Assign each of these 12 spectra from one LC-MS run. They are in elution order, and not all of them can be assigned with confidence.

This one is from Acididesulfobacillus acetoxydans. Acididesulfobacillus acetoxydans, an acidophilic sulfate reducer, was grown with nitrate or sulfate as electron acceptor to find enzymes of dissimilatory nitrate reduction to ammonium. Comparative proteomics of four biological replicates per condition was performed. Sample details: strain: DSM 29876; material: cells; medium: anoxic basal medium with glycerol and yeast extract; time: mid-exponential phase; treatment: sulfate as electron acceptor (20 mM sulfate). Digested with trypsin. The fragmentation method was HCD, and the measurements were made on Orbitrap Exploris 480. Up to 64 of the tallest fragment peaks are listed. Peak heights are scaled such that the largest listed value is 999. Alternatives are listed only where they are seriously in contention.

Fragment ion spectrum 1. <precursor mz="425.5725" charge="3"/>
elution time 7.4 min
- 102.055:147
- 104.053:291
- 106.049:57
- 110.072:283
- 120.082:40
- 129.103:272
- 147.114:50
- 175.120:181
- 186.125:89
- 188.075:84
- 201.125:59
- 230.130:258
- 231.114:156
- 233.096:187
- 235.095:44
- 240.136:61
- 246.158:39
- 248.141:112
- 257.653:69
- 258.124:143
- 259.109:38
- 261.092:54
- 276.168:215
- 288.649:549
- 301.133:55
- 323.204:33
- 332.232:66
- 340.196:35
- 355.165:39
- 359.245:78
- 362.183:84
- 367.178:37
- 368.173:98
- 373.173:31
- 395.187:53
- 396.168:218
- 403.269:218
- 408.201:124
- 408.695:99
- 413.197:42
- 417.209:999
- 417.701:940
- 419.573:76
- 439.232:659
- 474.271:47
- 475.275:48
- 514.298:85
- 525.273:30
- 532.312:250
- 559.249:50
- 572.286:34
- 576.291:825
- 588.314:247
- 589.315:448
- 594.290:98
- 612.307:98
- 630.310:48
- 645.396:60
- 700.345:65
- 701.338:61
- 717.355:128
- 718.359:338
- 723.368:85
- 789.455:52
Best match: EKDLGSLEAGKK [high]
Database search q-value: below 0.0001
Ions assigned: 129.10 -> y1-H2O+, 532.31 -> y5+, 403.27 -> y4+, 102.06 -> a1+, 612.31 -> b6-H2O+, 514.30 -> y5-H2O+, 419.57 -> prec-H2O+++, 257.65 -> y5-H2O++, 332.23 -> y3+, 240.14 -> b2-H2O+, 645.40 -> y6+, 789.46 -> y8+, 147.11 -> y1+, 630.31 -> b6+, 355.17 -> b3-H2O+, 323.20 -> y6++, 373.17 -> b3+, 525.27 -> b5-H2O+
Further peaks fit a co-eluting peptide: MENDIAR [z=2] - 175.12 -> y1+, 246.16 -> y2+, 261.09 -> b2+, 359.25 -> y3+, 474.27 -> y4+, 588.31 -> y5+, 717.36 -> y6+

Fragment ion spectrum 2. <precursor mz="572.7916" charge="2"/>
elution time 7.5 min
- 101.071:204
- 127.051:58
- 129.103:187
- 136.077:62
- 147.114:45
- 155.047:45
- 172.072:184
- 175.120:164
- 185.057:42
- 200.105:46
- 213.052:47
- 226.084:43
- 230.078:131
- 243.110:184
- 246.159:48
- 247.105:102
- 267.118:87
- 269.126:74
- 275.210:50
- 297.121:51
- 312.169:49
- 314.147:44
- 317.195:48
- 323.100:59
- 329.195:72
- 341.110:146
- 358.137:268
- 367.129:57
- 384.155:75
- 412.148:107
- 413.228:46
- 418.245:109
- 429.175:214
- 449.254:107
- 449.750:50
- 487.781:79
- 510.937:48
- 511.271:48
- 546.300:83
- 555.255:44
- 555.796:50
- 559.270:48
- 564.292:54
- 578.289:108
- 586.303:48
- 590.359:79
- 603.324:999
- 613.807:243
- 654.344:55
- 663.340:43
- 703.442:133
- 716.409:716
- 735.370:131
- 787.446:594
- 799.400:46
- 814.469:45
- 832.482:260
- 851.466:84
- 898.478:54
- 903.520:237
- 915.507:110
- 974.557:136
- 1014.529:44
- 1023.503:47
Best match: DNQALGQTAAR [very high]
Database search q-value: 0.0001
Ions assigned: 603.32 -> y6+, 716.41 -> y7+, 787.45 -> y8+, 358.14 -> b3+, 429.18 -> b4+, 101.07 -> imm Q, 243.11 -> internal-NQ, 175.12 -> y1+, 341.11 -> b3-NH3+, 230.08 -> b2+, 915.51 -> y9+, 418.25 -> y4+, 412.15 -> b4-NH3+, 449.25 -> y9-H2O++, 546.30 -> y5+, 898.48 -> y9-NH3+, 586.30 -> y6-NH3+, 246.16 -> y2+, 317.20 -> y3+, 213.05 -> b2-NH3+, 200.11 -> internal-QA, 314.15 -> internal-NQA

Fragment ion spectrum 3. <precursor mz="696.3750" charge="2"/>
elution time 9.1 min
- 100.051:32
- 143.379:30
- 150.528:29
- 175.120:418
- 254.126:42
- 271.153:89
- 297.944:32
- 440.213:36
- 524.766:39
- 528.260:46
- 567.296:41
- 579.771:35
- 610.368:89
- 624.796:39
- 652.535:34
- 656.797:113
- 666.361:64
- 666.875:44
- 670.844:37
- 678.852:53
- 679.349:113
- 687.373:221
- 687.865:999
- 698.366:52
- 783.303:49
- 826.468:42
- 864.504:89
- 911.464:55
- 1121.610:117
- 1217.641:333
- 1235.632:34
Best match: NRQEAVKLYDR [very high]
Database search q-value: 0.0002
Ions assigned: 687.87 -> prec-NH3++, 175.12 -> y1+, 1217.64 -> b10+, 687.37 -> prec-H2O++, 1121.61 -> y9+, 864.50 -> y7+, 271.15 -> b2+, 698.37 -> b6+, 528.26 -> b4+, 826.47 -> b7+, 254.13 -> b2-NH3+

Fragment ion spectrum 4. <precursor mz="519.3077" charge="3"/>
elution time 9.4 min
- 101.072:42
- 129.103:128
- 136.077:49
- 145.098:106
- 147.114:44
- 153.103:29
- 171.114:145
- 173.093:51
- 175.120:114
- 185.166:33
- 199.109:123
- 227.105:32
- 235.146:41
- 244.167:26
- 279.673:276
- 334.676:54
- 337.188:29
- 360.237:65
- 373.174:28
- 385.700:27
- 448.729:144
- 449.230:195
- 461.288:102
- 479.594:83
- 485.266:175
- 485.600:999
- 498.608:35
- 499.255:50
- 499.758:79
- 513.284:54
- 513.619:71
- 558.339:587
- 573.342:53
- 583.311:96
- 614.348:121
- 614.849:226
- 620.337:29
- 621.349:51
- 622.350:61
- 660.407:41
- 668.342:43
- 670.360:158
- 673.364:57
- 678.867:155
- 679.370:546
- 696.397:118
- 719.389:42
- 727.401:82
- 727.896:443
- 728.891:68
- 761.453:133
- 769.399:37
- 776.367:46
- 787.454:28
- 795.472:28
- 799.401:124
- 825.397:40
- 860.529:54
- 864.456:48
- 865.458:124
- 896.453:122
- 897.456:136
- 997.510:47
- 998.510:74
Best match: KEDPLLVTADKAKK [high]
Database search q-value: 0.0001
Ions assigned: 679.37 -> b6-NH3+, 761.45 -> y7+, 129.10 -> y1-H2O+, 696.40 -> b6+, 583.31 -> b5+, 860.53 -> y8+, 147.11 -> y1+, 660.41 -> y6+, 227.11 -> b4-NH3++, 795.47 -> b7+, 373.17 -> b3+
Further peaks fit a co-eluting peptide: TPEGRVEIDPTGKR [z=3] - 175.12 -> y1+, 199.11 -> b2+, 360.24 -> y3+, 461.29 -> y4+, 558.34 -> y5+, 673.36 -> y6+

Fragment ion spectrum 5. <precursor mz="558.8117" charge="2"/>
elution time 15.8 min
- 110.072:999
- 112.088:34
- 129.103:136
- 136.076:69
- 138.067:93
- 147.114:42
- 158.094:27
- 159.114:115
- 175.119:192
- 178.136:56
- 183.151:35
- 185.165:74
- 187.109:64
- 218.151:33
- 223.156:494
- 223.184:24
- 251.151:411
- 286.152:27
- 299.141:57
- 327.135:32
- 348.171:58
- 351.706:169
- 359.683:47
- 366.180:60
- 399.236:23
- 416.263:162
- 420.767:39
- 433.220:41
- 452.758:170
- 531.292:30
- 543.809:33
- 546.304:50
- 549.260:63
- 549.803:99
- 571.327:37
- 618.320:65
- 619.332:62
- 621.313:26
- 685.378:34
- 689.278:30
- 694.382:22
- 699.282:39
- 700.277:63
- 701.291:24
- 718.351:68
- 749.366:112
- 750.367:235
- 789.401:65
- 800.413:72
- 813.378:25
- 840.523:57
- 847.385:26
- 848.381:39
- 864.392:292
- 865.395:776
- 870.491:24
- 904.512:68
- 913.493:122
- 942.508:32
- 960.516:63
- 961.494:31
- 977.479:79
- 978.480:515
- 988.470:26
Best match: SVLDRISGGGR [high]
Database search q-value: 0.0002
Ions assigned: 175.12 -> y1+, 351.71 -> y7++, 913.49 -> y9-NH3+, 159.11 -> a2+, 549.80 -> prec-H2O++, 800.41 -> y8-NH3+, 187.11 -> b2+, 546.30 -> y6+, 433.22 -> y5+, 571.33 -> b5+, 685.38 -> y7-NH3+, 112.09 -> imm R-NH3, 942.51 -> b10+, 158.09 -> y1-NH3+
Further peaks fit a co-eluting peptide: HLDMSDLQR [z=2] - 251.15 -> b2+, 366.18 -> b3+, 416.26 -> y3+, 531.29 -> y4+, 699.28 -> b6+, 749.37 -> y6+, 864.39 -> y7+, 977.48 -> y8+

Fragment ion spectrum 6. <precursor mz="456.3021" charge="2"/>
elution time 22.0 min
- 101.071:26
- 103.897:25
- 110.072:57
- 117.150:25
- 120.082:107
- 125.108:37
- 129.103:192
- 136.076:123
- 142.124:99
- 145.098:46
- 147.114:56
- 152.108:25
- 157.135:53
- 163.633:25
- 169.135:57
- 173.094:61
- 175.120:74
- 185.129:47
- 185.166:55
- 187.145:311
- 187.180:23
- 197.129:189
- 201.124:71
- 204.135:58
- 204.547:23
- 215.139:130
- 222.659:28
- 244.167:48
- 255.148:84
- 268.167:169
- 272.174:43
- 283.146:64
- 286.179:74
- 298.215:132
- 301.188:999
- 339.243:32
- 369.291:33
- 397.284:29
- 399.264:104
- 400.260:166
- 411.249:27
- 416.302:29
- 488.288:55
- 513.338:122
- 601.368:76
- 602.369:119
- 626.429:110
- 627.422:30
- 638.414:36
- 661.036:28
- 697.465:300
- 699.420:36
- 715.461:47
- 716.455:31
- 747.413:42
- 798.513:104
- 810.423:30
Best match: LTALLVPGK [very high]
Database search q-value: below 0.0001
Ions assigned: 301.19 -> y3+, 187.15 -> a2+, 697.47 -> y7+, 129.10 -> y1-H2O+, 197.13 -> b2-H2O+, 268.17 -> b3-H2O+, 400.26 -> y4+, 298.22 -> internal-ALL, 215.14 -> b2+, 513.34 -> y5+, 626.43 -> y6+, 798.51 -> y8+, 399.26 -> b4+, 286.18 -> b3+, 173.09 -> internal-TA, 204.14 -> y2+, 147.11 -> y1+, 157.14 -> internal-AL-CO, 185.13 -> internal-AL, 145.10 -> internal-TA-CO, 397.28 -> internal-ALLV

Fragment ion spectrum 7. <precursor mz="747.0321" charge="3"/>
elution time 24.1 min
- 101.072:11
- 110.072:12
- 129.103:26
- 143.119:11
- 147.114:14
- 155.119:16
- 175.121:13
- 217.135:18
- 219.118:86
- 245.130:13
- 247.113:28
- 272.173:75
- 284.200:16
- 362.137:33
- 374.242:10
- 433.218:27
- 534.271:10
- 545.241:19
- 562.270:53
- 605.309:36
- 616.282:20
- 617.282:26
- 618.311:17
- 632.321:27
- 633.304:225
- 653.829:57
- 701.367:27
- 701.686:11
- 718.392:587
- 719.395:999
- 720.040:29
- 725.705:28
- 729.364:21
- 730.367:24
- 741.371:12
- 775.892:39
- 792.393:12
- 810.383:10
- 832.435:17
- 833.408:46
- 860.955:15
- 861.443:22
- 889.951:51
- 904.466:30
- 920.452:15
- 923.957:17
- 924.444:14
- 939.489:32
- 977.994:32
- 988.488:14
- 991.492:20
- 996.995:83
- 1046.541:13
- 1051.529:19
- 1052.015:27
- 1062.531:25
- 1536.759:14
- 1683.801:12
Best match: M(ox)VDVLDSNHSRYAVFDQVK [high]
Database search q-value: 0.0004
Ions assigned: 718.39 -> y6-NH3+, 219.12 -> a2+, 997.00 -> y17++, 889.95 -> y15++, 833.41 -> y14++, 775.89 -> y13++, 362.14 -> b3+, 939.49 -> y16++, 247.11 -> b2+, 725.71 -> prec-CH4SO+++, 129.10 -> y1-H2O+, 924.44 -> b16-H2O++, 147.11 -> y1+, 988.49 -> y17-NH3++, 1046.54 -> y18++, 110.07 -> imm H, 741.37 -> prec-NH3+++, 101.07 -> imm Q, 374.24 -> y3+

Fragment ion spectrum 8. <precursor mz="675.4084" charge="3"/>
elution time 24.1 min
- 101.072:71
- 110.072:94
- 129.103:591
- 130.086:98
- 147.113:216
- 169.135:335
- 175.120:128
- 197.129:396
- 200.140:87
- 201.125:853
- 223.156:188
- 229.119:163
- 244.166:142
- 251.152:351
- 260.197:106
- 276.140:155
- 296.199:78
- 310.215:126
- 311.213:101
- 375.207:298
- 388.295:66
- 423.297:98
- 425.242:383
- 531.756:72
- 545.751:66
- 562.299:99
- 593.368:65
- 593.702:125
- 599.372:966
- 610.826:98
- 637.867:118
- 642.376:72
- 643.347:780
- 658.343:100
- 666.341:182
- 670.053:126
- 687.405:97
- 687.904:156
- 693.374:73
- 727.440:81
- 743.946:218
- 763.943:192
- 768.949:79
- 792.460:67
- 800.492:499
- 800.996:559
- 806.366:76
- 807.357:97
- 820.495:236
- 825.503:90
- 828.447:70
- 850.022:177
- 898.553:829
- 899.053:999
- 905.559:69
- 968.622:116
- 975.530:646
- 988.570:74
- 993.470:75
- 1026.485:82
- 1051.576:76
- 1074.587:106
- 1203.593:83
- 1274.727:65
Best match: DIPVLLVSAKKEEVDKIK [very high]
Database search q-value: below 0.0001
Ions assigned: 899.05 -> y16++ M+1, 599.37 -> y16+++, 201.13 -> a2+, 898.55 -> y16++, 129.10 -> y1-H2O+, 801.00 -> y14++ M+1, 800.49 -> y14++, 425.24 -> b4+, 743.95 -> y13++, 147.11 -> y1+, 850.02 -> y15++, 229.12 -> b2+, 687.90 -> y12++ M+1, 310.22 -> internal-IPV, 637.87 -> y11++, 260.20 -> y2+, 130.09 -> y1-NH3+, 423.30 -> internal-IPVL, 687.41 -> y12++, 988.57 -> y8+, 388.30 -> y3+, 1274.73 -> y11+

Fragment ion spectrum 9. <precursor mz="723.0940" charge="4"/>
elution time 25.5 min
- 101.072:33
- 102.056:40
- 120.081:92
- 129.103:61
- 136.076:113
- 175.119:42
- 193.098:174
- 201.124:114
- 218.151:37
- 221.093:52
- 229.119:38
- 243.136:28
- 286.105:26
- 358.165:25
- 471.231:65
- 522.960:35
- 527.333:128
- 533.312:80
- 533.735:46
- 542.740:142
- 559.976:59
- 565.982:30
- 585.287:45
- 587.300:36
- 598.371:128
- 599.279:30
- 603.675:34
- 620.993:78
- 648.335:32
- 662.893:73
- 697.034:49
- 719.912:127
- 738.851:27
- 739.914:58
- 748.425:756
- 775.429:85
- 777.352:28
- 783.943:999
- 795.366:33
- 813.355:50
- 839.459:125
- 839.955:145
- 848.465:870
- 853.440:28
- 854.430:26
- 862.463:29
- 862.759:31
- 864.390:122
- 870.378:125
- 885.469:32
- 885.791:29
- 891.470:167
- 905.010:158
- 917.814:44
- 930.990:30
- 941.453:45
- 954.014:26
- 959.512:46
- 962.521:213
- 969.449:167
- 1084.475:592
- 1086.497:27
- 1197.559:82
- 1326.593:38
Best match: STDPGSKDKGGELGFFTQNQM(ox)DPAFAK [low]
Ions assigned: 201.12 -> y2-NH3+, 120.08 -> imm F, 533.31 -> y5+, 129.10 -> y1-H2O+, 102.06 -> imm E, 218.15 -> y2+, 795.37 -> y7+, 101.07 -> imm Q, 648.34 -> y6+, 862.76 -> y24+++, 777.35 -> y7-H2O+, 738.85 -> b15++, 286.11 -> b3-H2O+

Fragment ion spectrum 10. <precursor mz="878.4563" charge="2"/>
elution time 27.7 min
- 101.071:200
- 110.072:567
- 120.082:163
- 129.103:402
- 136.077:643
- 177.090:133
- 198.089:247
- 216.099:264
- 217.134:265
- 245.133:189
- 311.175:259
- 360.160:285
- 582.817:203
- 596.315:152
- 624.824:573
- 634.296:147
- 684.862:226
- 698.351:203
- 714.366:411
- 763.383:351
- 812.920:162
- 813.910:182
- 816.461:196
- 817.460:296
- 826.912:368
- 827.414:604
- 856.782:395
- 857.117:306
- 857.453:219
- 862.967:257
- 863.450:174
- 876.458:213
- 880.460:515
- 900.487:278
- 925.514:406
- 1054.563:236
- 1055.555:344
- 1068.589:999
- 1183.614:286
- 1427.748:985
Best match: NTIPFDPAGPNVTSGIR [high]
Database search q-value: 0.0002
Ions assigned: 1068.59 -> y11+, 1427.75 -> y14+, 714.37 -> y14++, 1183.61 -> y12+, 360.16 -> internal-PFD, 900.49 -> y9+, 216.10 -> b2+, 311.18 -> b3-H2O+, 198.09 -> b2-H2O+, 120.08 -> imm F, 812.92 -> y16-NH3++

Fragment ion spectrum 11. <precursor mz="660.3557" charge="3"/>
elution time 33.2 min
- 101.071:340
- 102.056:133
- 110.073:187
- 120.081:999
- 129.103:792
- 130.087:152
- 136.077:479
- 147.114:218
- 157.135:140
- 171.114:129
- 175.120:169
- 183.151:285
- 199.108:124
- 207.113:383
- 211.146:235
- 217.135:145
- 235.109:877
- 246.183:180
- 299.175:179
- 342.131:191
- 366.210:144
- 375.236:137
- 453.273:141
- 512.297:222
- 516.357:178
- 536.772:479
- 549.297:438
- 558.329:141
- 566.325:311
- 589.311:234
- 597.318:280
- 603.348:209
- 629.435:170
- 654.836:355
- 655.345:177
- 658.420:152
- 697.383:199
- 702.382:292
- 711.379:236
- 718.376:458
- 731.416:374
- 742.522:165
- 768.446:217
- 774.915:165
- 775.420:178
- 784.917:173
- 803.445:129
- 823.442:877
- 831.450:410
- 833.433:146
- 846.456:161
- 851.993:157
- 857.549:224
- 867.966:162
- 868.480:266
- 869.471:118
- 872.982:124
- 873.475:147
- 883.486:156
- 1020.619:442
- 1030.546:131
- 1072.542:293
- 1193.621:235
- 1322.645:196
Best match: YAVPLLEYFDQKHVTR [very high]
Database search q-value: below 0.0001
Ions assigned: 120.08 -> imm F, 235.11 -> b2+, 823.44 -> y13++, 136.08 -> imm Y, 718.38 -> y11++, 549.30 -> y13+++, 207.11 -> a2+, 101.07 -> imm Q, 597.32 -> y9++, 1193.62 -> y9+, 512.30 -> y4+, 768.45 -> y6+, 1322.65 -> y10+, 110.07 -> imm H, 775.42 -> y12++ M+1, 175.12 -> y1+, 774.92 -> y12++, 883.49 -> y7+, 453.27 -> internal-PLLE, 375.24 -> y3+, 102.06 -> imm E, 1030.55 -> y8+, 872.98 -> y14++

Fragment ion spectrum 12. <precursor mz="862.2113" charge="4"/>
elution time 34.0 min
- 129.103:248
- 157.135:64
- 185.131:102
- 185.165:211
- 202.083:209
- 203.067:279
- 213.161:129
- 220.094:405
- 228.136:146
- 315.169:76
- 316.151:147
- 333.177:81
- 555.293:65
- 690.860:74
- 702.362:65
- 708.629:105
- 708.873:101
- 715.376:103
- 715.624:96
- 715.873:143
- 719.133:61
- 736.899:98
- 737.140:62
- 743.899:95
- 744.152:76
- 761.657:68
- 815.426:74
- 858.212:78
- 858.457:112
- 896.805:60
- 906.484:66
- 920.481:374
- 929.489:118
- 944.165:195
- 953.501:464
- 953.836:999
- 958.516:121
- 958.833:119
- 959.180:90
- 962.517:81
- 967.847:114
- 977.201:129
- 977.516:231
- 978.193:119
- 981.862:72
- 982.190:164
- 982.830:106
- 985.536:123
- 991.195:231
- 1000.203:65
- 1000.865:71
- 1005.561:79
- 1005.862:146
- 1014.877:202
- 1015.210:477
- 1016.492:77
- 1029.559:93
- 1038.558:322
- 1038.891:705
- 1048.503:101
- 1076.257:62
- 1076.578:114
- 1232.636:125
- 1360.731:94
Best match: VLDAGYRTGDLAKPGDKVLGTKEMGDAVLAALNS [high]
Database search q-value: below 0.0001
Ions assigned: 953.84 -> b28+++ M+1, 1038.89 -> b31+++ M+1, 1015.21 -> b30+++ M+1, 953.50 -> b28+++, 220.09 -> y2+, 920.48 -> b27+++, 1038.56 -> b31+++, 203.07 -> y2-NH3+, 991.20 -> b29+++, 185.17 -> a2+, 202.08 -> y2-H2O+, 1014.88 -> b30+++, 316.15 -> y3-NH3+, 213.16 -> b2+, 1232.64 -> b12+, 985.54 -> b19++, 858.46 -> b25+++, 1048.50 -> b10+, 1360.73 -> b13+, 333.18 -> y3+, 315.17 -> y3-H2O+, 815.43 -> b16++, 1076.26 -> b32+++, 896.81 -> b26+++